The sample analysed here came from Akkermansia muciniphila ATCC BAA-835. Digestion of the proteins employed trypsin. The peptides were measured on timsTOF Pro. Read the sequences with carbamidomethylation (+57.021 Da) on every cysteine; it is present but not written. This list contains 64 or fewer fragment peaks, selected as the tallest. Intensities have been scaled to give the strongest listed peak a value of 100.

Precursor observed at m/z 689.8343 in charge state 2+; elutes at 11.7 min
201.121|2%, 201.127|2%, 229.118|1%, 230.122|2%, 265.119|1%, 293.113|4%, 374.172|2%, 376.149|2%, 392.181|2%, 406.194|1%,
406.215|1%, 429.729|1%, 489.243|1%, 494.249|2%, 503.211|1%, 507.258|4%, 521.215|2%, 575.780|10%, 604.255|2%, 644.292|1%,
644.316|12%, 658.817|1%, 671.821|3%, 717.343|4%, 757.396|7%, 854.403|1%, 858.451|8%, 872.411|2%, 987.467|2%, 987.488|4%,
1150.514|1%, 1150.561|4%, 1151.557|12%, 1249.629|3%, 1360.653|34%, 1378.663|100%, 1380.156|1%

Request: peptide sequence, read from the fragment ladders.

The precursor at m/z 689.8343, charge 2+, has a neutral mass of 1377.654 Da.

Take water plus a proton (19.018) as the start and read the y series from the C-terminus:
y ion 406.215: +387.197 = a gap, left open
y ion 507.258: +101.043 = T
y ion 644.316: +137.058 = H
y ion 757.396: +113.080 = L/I
y ion 858.451: +101.055 = T
y ion 987.488: +129.037 = E
y ion 1150.561: +163.073 = Y
y ion 1249.629: +99.068 = V
How far from the last y ion to MH+? 129.03 = E

b ions, from the N-terminus, starting at a proton (1.007):
b2 229.118: +228.111 = a gap consistent with D + L/I, or E + V, or M + P
b3 392.181: +163.063 = Y
b4 521.215: +129.034 = E
b ion 872.411: +351.196 = a gap, left open

Sequence with mass gaps: EVYETLHT[387.197 Da]. Read L as L or I.

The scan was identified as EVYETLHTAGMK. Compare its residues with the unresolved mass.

The gap of 387.197 is AGMK, calculated 387.194.
Peptide mass: 1377.660 Da (calculated).

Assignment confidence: confident
Fragment matches: 1378.663 = prec, 644.316 = y(6), 575.780 = y(10)++, 858.451 = y(8), 757.396 = y(7), 507.258 = y(5), 1150.561 = y(10), 987.488 = y(9), 717.343 = b(6)-H2O, 1249.629 = y(11), 872.411 = b(7), 494.249 = y(9)++, 392.181 = b(3), 201.121 = a(2), 604.255 = b(5)-H2O, 521.215 = b(4), 374.172 = b(3)-H2O, 229.118 = b(2), 854.403 = b(7)-H2O, 429.729 = y(8)++, 489.243 = y(5)-H2O, 503.211 = b(4)-H2O, 406.215 = y(4)